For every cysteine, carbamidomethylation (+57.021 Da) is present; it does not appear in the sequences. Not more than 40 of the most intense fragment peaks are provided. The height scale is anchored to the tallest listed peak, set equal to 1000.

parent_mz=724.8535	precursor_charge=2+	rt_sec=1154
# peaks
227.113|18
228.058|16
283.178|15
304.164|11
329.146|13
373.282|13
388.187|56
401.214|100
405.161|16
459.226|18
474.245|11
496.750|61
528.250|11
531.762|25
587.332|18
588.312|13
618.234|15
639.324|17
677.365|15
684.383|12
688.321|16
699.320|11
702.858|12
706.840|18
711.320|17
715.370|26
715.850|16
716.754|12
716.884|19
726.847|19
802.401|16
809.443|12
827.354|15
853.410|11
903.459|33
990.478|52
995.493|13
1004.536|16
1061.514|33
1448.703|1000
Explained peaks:
- 304.164: y2
- 401.214: y3
- 715.370: y6
- 802.401: y7
- 903.459: y8
- 990.478: y9
- 1061.514: y10
- 388.187: b3
- 459.226: b4
- 528.250: b5-H2O
- 715.850: p-H2O 2+
- 1448.703: p
- 283.178: int GKP
- 405.161: int STSE
Potential peptides:
#1 (-17.03)-QYLASTSEGKPER [99%]
Formula: C62H97N17O23
Share of listed intensity explained: 76%
Bond coverage: 7 of 12
Neutral mass: 1447.692 Da
Residues whose order the peaks leave open: Q1-L3, E8-K10, E12-R13

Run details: The sample was prepared from Arabidopsis thaliana. Proteolysis was carried out with trypsin. Spectra were acquired on timsTOF Pro 2.